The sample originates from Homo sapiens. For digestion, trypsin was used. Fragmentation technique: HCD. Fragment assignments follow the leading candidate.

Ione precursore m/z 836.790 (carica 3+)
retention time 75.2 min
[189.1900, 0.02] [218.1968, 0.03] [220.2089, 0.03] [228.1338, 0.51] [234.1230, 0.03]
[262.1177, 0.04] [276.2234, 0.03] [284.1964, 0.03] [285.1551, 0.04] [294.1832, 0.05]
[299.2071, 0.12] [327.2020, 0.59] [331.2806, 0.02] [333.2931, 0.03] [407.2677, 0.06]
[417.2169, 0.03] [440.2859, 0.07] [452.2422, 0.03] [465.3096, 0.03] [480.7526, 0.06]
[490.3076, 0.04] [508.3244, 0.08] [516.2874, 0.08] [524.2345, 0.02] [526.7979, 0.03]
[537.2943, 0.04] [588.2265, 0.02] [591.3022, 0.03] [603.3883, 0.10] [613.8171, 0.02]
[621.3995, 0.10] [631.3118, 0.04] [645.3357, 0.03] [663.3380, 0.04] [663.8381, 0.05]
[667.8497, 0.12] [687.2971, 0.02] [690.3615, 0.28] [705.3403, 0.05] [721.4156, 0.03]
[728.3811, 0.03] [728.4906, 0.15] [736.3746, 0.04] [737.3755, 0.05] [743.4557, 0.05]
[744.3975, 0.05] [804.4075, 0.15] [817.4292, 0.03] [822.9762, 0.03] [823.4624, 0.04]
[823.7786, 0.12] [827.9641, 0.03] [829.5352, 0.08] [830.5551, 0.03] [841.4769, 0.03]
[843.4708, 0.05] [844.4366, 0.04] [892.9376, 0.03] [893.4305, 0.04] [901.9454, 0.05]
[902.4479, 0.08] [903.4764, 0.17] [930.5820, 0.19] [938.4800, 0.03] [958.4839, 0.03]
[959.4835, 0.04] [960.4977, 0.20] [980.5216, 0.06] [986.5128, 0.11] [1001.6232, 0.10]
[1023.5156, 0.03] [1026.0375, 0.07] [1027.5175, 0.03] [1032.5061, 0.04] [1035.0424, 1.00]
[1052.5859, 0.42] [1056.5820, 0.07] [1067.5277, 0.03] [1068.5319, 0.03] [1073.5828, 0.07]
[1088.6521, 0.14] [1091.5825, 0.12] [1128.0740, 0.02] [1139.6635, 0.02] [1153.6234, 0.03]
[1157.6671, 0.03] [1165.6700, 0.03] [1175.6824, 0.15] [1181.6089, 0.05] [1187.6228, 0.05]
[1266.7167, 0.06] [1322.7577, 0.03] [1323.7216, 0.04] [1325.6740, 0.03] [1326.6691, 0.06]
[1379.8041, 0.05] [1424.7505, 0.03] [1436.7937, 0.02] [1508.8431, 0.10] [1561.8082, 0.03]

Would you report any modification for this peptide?
Affirmative: carbamylation on the N-terminus.

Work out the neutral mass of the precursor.
2507.348 Da = 3 × (m/z − 1.00728).

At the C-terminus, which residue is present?
It is arginine (R).

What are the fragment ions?
- 1035.0424: y19++
- 327.2020: b3+
- 228.1338: b2+
- 299.2071: a3+
- 1091.5825: y20++
- 986.5128: y18++
- 516.2874: y5+
- 440.2859: b4+
- 1026.0375: y19-H2O++
- 980.5216: y9+
- 407.2677: int. VLPP
- 744.3975: y7+
- 843.4708: y8+
- 631.3118: y6+
- 1561.8082: y14+
- 1424.7505: y13+
- 645.3357: int. PPELAH
- 417.2169: y4+
- 284.1964: int. AVL

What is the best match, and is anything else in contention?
{"(carb)-LAVLPPELAHTTELHVLDVAGNR": "confident, 99%"}

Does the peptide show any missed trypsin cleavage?
There are none.

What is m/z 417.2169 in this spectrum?
That peak, m/z 417.2169, is y4+: the last 4 residues (AGNR), charge 1+.

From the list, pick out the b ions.
b2, b3 and b4.

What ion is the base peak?
The peak at m/z 1035.0424 is the ion y19++, which here means the last 19 residues (PPELAHTTELHVLDVAGNR), charge 2+.